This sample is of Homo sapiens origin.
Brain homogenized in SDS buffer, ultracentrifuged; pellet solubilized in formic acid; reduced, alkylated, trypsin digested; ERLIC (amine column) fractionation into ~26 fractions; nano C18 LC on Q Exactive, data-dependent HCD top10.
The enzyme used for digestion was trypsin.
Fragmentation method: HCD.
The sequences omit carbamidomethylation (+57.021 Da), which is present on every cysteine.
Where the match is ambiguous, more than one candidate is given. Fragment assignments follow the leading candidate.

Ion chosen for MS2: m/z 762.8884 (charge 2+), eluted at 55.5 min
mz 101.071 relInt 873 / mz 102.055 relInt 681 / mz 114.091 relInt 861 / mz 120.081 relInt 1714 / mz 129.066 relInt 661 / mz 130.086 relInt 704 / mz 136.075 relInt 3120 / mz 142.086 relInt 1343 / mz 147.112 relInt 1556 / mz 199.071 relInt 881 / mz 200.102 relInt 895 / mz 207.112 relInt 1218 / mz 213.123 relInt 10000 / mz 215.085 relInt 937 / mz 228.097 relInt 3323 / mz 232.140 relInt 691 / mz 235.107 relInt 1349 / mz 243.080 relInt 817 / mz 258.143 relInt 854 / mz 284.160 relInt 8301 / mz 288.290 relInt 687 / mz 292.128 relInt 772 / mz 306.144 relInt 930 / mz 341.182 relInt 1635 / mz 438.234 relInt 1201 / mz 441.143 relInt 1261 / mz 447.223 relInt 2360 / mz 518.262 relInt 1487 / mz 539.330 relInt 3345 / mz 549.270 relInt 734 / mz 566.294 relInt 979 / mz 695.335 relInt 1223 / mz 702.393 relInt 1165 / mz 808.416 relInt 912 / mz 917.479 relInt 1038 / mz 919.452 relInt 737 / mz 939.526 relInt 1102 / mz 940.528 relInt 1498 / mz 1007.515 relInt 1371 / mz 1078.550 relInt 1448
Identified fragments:
  147.11 y1
  438.23 y3
  566.29 y4
  695.34 y5
  808.42 y6
  1007.52 y8
  1078.55 y9
  142.09 b1
  213.12 b2
  284.16 b3
  447.22 b4
  518.26 b5
  130.09 y1-NH3
  258.14 y2-NH3
  549.27 y4-NH3
  919.45 y7-NH3
  114.09 a1
  200.10 AQ internal
  207.11 AY-CO internal
  235.11 AY internal
  292.13 QY internal
  306.14 AAY internal
  101.07 immonium Q
  102.06 immonium E
  136.08 immonium Y
First choice: (+42.01)-VAAYAAQLEQYQK - very high, 99%
Modifications: acetylation on the N-terminus
Theoretical neutral mass: 1523.7620 Da
Mass error: +0.2 ppm
Share of listed intensity explained: 69%
Source protein: Beta-soluble NSF attachment protein (NAPB, Q9H115)
Position in protein: 168-180
Organism: Homo sapiens
Measured neutral mass: 1523.762 Da